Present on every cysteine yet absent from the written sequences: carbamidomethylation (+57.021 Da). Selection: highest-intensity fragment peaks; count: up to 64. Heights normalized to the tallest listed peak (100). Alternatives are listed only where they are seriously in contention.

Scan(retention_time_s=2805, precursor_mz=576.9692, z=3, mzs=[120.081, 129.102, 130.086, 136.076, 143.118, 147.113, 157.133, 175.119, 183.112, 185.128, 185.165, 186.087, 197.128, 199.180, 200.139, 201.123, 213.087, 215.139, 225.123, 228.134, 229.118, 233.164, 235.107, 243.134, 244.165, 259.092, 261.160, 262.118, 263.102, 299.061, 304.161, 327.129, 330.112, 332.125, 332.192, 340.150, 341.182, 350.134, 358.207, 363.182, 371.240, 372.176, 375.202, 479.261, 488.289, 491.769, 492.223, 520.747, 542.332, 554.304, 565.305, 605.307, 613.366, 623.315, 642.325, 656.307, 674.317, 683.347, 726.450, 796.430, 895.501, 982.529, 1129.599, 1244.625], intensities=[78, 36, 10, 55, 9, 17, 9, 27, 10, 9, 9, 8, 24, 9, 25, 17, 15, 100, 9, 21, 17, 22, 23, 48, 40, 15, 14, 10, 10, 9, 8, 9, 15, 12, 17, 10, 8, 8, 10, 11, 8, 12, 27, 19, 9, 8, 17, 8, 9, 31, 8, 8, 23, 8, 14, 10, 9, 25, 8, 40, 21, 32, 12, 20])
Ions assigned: [(175.12, "y1 +R"), (304.16, "y2 +E"), (554.30, "y4 +HI"), (683.35, "y5 +E"), (796.43, "y6 +L"), (895.50, "y7 +V"), (982.53, "y8 +S"), (491.77, "y8++"), (1129.60, "y9 +F"), (565.31, "y9++"), (1244.63, "y10 +D"), (243.13, "b2 +LE"), (372.18, "b3 +E"), (225.12, "b2-H2O"), (215.14, "a2"), (201.12, "int(ID-CO)"), (229.12, "int(ID)"), (235.11, "int(FS)"), (259.09, "int(EE)"), (263.10, "int(DF)"), (332.13, "int(DFS-H2O)"), (350.13, "int(DFS)"), (120.08, "imm. F")]
Possible sequences:
1. LEEIDFSVLEHIER [99%]
Share of listed intensity explained: 48%; Bond coverage: 11 of 13; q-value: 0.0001; Residues whose order the peaks leave open: L1-E2, H11-I12
Probable second peptide in the scan: LFNIVTPDNAYFGQK, 3+, precursor 576.30. Ions: y1 147.11, b2 261.16, y3 332.19, b3 375.20, y4 479.26, b4 488.29, y5 642.33

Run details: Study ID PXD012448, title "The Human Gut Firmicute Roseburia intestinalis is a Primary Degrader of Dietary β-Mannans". Source species: Roseburia intestinalis L1-82. Recorded for this sample: strain: L1-82; genome: PRJNA30005; medium: YCFA with 0.5% glucose; time: mid-exponential phase. Proteins were subjected to digestion with trypsin. Fragmentation by HCD; spectra measured on Q Exactive.